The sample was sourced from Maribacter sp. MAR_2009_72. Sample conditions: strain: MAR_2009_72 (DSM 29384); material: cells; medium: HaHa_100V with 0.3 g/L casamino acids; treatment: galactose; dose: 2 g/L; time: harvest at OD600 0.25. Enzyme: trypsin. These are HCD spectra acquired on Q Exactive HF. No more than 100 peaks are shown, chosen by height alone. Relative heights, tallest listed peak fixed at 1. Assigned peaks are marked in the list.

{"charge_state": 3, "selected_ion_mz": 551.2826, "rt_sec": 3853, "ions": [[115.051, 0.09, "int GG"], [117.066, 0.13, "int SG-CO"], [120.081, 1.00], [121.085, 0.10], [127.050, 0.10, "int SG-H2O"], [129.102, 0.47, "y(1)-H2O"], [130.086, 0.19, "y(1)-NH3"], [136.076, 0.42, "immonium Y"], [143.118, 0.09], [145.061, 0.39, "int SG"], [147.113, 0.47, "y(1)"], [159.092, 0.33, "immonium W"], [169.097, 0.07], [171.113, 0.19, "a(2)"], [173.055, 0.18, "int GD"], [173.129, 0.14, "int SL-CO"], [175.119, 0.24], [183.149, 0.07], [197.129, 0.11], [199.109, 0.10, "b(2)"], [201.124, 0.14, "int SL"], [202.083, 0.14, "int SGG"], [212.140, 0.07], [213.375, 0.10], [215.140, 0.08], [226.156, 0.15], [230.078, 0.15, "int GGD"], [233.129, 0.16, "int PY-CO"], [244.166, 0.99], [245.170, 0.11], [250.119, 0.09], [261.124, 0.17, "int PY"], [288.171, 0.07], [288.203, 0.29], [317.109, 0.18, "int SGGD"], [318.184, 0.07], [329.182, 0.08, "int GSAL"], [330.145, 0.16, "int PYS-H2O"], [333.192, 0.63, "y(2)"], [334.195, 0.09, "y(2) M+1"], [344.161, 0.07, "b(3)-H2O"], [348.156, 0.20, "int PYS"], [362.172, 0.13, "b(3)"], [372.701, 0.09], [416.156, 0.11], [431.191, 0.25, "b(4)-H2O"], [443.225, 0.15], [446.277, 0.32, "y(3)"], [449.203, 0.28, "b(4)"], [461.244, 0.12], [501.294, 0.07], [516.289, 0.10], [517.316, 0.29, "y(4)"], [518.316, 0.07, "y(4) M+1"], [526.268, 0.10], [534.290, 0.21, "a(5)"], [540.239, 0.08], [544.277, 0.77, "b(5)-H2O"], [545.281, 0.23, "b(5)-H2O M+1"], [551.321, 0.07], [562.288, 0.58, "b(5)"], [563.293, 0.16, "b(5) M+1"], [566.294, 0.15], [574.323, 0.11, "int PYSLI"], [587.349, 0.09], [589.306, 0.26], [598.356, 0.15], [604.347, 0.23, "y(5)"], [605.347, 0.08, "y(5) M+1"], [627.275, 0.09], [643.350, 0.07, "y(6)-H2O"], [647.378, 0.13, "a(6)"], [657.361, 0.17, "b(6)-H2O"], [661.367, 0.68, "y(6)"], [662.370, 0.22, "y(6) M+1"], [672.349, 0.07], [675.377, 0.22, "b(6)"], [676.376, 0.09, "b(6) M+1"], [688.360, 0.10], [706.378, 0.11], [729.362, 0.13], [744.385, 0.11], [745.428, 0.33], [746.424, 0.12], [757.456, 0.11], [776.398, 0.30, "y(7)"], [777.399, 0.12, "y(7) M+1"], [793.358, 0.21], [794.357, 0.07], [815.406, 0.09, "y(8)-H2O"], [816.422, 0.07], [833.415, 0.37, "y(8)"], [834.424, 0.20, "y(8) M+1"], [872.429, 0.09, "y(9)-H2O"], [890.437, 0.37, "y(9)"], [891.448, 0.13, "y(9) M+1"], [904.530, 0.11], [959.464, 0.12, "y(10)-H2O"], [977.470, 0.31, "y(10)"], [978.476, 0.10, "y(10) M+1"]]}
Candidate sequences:
1. TPYSLISGGDGSALWK | 0.99
Modifications: none
Chemical formula: C75H114N18O24
Calculated monoisotopic mass: 1650.8253 Da
Matched intensity: 65%
Bonds covered: 14 of 15
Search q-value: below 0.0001
Order taken from the database: T1-P2